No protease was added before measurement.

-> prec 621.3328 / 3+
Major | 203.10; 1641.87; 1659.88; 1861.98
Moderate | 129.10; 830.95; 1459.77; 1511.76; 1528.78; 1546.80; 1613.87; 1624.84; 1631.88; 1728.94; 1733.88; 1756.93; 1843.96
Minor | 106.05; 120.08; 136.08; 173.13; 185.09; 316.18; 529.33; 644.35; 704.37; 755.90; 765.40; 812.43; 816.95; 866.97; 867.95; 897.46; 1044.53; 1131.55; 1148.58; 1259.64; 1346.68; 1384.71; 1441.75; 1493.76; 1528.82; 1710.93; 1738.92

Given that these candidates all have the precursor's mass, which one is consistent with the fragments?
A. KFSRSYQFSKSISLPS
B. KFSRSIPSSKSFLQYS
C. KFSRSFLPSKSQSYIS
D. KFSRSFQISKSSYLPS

Pick A, KFSRSYQFSKSISLPS.

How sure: 99%
Assignments: y1 = 106.05, y2 = 203.10, y3 = 316.18, y15 = 1733.88, b7 = 897.46, b8 = 1044.53, b9 = 1131.55, b10 = 1259.64, b11 = 1346.68, b12 = 1459.77, b13 = 1546.80, b14 = 1659.88, b15 = 1756.93, y2-H2O = 185.09, b12-H2O = 1441.75, b13-H2O = 1528.78, b14-H2O = 1641.87, b15-H2O = 1738.92, a14 = 1631.88, a15 = 1728.94, precursor = 1861.98, imm(F) = 120.08, imm(Y) = 136.08